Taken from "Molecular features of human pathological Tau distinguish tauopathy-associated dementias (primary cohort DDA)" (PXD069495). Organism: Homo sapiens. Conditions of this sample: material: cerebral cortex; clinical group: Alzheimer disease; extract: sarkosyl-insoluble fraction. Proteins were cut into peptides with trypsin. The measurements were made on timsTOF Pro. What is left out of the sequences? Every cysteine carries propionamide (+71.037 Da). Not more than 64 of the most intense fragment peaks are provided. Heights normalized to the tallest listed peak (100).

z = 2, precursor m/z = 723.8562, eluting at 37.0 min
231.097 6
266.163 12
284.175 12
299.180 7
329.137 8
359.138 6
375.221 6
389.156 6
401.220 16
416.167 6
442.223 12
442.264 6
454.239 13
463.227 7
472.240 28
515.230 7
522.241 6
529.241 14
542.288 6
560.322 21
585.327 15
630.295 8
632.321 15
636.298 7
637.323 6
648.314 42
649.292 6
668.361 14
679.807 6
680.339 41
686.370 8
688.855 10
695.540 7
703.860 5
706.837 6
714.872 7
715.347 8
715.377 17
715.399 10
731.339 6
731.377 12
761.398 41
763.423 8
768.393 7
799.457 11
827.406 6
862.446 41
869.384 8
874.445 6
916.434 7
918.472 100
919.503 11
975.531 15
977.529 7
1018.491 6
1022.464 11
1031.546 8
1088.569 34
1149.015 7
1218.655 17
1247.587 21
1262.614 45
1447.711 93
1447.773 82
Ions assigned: 918.47 = y7, 1262.61 = y10, 680.34 = y11^2, 1088.57 = y9, 472.24 = internal-LTEQ, 560.32 = y4, 529.24 = b5, 284.18 = y2, 266.16 = y2-H2O, 1031.55 = y8, 715.35 = precursor-NH3^2, 630.30 = b6, 869.38 = b8-H2O, 359.14 = b3, 416.17 = b4
Peptide matches:
  SPCGLTEQYLHK - very strong, 99%
Modified residues: only the fixed ones
Chemical formula: C63H99N17O20S
Error: +0.4 ppm
Bond coverage: 8 of 11
Species: Homo sapiens